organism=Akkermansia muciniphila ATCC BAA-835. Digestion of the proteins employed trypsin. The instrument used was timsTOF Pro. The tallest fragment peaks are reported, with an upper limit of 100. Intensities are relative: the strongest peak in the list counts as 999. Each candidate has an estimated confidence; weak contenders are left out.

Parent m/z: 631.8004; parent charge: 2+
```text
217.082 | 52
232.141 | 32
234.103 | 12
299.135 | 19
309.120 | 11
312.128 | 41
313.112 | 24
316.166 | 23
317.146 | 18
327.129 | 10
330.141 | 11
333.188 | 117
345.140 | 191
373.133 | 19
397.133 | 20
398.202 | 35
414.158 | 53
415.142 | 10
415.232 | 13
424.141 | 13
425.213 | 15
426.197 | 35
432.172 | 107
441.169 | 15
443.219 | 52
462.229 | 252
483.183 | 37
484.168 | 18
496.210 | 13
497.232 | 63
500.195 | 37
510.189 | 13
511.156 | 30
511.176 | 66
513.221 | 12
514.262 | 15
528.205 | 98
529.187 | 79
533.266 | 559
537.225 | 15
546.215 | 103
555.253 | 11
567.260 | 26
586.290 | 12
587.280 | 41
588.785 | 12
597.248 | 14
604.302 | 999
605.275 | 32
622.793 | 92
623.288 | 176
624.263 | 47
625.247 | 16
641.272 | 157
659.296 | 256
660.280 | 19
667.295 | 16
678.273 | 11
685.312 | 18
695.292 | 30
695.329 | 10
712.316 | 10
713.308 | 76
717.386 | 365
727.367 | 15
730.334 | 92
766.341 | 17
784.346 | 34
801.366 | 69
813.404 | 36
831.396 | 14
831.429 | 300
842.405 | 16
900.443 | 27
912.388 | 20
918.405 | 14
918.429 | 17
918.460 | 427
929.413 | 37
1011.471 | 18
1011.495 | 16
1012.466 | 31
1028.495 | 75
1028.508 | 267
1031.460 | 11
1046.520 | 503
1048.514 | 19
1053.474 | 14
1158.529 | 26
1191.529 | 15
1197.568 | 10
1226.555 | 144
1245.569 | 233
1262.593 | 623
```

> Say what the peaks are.
232.141 y(2)
333.188 y(3)
462.229 y(4)
533.266 y(5)
604.302 y(6)
717.386 y(7)
831.429 y(8)
918.460 y(9)
1046.520 y(10)
217.082 b(2)
345.140 b(3)
432.172 b(4)
546.215 b(5)
659.296 b(6)
730.334 b(7)
801.366 b(8)
1031.460 b(10)
586.290 y(6)-H2O
587.280 y(6)-NH3
900.443 y(9)-H2O
1028.508 y(10)-H2O
1158.529 y(11)-NH3
327.129 b(3)-H2O
414.158 b(4)-H2O
415.142 b(4)-NH3
528.205 b(5)-H2O
529.187 b(5)-NH3
713.308 b(7)-NH3
784.346 b(8)-NH3
317.146 a(3)
622.793 p-H2O 2+
623.288 p-NH3 2+
1262.593 p
312.128 int. QSN-H2O
330.141 int. QSN

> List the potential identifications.
SEQSNLAAETGR, confident, 99%

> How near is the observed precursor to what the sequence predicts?
Error -2.9 ppm vs. calculated m/z 631.8022.